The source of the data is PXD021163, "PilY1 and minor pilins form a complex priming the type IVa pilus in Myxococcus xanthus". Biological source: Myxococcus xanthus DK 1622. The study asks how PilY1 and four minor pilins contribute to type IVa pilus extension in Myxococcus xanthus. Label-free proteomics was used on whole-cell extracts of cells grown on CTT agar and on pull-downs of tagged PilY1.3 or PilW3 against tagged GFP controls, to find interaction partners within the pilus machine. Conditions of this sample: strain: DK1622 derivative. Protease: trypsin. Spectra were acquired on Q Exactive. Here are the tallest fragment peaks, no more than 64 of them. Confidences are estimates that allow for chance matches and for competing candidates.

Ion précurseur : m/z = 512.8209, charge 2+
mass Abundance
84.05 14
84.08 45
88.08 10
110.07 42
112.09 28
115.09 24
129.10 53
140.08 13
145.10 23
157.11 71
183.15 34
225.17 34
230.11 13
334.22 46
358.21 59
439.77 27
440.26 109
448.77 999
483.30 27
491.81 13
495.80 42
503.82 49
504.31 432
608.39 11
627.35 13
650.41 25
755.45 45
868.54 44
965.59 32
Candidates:
  RIAVARPGGK	strong, 90%
Chemical formula: C44H81N17O11 | Intensity explained: 36% | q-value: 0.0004 | Order not fixed by the main ion series: A3-R6, P7-G9
Interpreted peaks:
504.31  p-NH3++
358.21  y4
129.10  y1-H2O
503.82  p-H2O++
334.22  b6++
755.45  y8
84.08  immonium K-NH3
868.54  y9
112.09  immonium R-NH3
439.77  b9++
650.41  b6-NH3